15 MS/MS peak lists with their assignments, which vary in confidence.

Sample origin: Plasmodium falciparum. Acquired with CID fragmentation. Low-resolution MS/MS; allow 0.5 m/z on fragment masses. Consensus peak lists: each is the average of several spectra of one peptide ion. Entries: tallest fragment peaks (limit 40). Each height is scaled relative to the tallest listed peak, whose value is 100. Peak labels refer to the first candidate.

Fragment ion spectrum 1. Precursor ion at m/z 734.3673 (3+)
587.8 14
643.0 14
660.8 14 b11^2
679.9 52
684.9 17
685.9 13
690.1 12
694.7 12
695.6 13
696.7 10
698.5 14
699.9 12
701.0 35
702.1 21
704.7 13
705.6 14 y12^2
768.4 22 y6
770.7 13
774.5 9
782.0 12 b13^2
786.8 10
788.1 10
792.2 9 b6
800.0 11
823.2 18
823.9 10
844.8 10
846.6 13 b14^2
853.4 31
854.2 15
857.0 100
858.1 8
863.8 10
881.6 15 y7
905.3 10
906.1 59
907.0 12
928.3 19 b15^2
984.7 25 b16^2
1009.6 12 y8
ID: NHPWQEISSLQLEEYLSK (99%)
Modified residues: none
Theoretical neutral mass: 2200.0800 Da
Stretches of unproven order: N1-E6, I7-L10, S17-K18

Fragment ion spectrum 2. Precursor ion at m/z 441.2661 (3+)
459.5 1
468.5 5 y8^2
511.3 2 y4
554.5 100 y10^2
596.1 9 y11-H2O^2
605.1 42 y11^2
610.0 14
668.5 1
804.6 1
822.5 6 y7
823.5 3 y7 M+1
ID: ITATLPTINHLK (90%)
Modified residues: none
Theoretical neutral mass: 1320.7765 Da
Species: Plasmodium falciparum
Stretches of unproven order: A3-T4, P6-I8, N9-K12

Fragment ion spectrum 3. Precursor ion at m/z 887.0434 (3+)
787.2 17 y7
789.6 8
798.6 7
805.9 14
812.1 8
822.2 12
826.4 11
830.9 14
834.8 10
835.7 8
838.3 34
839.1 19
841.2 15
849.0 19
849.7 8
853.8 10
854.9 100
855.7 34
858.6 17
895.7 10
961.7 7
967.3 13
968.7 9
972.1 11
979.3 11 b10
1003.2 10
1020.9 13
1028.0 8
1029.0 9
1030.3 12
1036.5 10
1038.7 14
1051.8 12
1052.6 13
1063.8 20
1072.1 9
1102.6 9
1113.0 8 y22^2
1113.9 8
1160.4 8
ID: GTEFAESADAALQGDPALQDAGDSS[Phospho]R (30%) / GTEFAESADAALQGDPALQDAGDS[Phospho]SR (30%) / none of these (40%)

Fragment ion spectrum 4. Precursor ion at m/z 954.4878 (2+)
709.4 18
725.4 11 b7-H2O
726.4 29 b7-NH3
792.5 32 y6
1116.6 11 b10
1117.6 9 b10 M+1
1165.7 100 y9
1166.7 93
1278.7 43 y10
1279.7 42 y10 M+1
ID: NSNNTVLPYLPMLFER (60%) / none of these (40%)

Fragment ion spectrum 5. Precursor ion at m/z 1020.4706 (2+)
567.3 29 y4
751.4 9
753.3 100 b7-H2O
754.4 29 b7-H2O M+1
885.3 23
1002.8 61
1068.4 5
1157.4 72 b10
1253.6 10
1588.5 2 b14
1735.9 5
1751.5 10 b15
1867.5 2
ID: [Acetyl]-SNIEATIIC[Carbamidomethyl]IDNSDYNR (90%)
Modified residues: acetylation on the N-terminus and carbamidomethylation on C9
Theoretical neutral mass: 2038.9266 Da
Stretches of unproven order: S1-I10, D11-S13, N16-R17

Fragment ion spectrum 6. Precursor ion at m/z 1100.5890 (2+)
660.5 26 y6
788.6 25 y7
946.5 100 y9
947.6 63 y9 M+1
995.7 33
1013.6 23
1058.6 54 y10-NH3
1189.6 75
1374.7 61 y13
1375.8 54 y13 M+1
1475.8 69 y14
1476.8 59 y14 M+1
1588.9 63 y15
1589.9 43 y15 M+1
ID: IEGVNVLTSVIESAQDVADLK (90%)
Modified residues: none
Theoretical neutral mass: 2199.1634 Da
Species: Plasmodium falciparum
Stretches of unproven order: I1-V6, S9-E12, S13-A14, D16-K21

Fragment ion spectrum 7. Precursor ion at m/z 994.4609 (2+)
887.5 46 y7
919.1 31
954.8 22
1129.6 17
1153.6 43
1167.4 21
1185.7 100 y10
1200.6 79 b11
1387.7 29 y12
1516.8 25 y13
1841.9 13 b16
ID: DAWVETTGLQVFNHNEQ (90%)
Modified residues: none
Theoretical neutral mass: 1986.9072 Da
Species: Plasmodium falciparum
Stretches of unproven order: D1-V4, G8-Q10, F12-E16

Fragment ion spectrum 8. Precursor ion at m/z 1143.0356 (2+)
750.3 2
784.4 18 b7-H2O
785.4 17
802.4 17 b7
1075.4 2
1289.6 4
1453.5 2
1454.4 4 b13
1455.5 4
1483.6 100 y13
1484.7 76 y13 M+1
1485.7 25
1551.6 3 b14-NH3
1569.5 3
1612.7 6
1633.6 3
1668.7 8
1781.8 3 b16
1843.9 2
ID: TNVEETQPVENVNNVNDDVR (60%) / none of these (40%)

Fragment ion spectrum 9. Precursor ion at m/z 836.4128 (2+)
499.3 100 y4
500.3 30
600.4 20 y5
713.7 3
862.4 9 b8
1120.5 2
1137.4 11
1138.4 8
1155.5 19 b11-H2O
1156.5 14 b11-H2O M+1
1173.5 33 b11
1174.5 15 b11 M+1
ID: EVTSTNDDPLTPLNR (90%)
Modified residues: none
Theoretical neutral mass: 1670.8111 Da
Species: Plasmodium falciparum
Stretches of unproven order: E1-D8, P9-L10, P12-R15

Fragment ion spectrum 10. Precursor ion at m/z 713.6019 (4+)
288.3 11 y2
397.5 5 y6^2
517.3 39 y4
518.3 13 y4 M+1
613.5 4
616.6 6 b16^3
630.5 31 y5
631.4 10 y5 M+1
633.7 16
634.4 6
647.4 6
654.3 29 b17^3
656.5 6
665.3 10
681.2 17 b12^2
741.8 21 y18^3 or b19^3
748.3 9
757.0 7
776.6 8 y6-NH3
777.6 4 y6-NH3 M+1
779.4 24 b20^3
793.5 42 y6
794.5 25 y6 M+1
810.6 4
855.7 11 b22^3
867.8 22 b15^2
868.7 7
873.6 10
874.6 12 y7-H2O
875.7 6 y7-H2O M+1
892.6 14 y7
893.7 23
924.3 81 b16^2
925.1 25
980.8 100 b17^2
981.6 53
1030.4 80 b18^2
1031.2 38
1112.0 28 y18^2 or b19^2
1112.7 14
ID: NNNTVSHVIEDHDEEILVYLNDIR (90%)
Modified residues: none
Theoretical neutral mass: 2850.3784 Da
Stretches of unproven order: N1-H12, D13-E15, N21-D22, I23-R24

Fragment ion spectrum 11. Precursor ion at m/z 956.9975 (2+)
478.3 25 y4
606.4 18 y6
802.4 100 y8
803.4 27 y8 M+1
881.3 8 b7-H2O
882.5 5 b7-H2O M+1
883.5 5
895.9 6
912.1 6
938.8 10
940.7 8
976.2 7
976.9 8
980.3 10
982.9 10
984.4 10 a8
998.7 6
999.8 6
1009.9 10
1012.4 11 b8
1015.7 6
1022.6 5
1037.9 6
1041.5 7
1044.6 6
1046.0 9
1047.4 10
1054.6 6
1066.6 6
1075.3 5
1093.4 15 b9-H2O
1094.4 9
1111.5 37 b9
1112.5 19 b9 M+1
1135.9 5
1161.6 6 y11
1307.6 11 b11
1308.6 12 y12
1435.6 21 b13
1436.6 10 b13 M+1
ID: LSFQEFM[Oxidation]IVPVGAPSFK (90%)
Modified residues: oxidation on M7
Theoretical neutral mass: 1911.9805 Da
Species: Plasmodium falciparum
Stretches of unproven order: L1-E5, M7-I8, P10-V11, G12-A13, P14-K17

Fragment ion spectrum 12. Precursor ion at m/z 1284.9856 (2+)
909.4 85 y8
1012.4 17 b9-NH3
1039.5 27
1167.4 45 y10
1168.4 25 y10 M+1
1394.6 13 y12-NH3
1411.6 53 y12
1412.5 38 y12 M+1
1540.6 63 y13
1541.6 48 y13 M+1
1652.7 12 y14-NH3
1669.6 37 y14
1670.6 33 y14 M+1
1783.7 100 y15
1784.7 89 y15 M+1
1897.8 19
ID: NNDVDDINEEEDEEGNDEDTMK (90%)
Modified residues: none
Theoretical neutral mass: 2567.9566 Da
Stretches of unproven order: N1-I7, E11-D12, G15-K22

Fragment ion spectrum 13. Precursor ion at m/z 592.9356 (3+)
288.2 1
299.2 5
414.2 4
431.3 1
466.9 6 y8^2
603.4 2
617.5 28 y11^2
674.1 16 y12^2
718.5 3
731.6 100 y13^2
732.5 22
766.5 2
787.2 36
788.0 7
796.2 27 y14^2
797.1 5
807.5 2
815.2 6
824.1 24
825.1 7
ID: WEDIDADDDLEANKK (90%)
Modified residues: none
Theoretical neutral mass: 1775.7850 Da
Stretches of unproven order: D5-D7, D8-K15

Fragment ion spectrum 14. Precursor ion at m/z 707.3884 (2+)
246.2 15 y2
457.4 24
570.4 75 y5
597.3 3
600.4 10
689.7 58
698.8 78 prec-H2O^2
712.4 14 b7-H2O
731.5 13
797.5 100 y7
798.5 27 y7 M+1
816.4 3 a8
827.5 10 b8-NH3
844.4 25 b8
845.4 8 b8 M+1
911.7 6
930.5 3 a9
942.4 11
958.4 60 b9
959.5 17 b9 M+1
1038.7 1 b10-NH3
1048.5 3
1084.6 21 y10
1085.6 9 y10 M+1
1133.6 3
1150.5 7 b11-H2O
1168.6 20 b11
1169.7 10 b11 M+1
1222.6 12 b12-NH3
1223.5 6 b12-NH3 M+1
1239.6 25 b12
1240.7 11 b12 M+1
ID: DTISSLLNNPLAR (99%)
Modified residues: none
Theoretical neutral mass: 1412.7623 Da
Stretches of unproven order: D1-I3, S4-L6, L7-N8, P10-L11

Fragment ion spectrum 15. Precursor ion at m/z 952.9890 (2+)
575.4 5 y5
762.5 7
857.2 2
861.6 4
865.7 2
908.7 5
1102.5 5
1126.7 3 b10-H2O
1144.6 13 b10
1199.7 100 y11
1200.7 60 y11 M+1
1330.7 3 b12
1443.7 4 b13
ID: SNIMMEPELVSVIDTVK (90%)
Modified residues: none
Theoretical neutral mass: 1903.9635 Da
Stretches of unproven order: S1-E6, P7-V10, S11-V12, D14-K17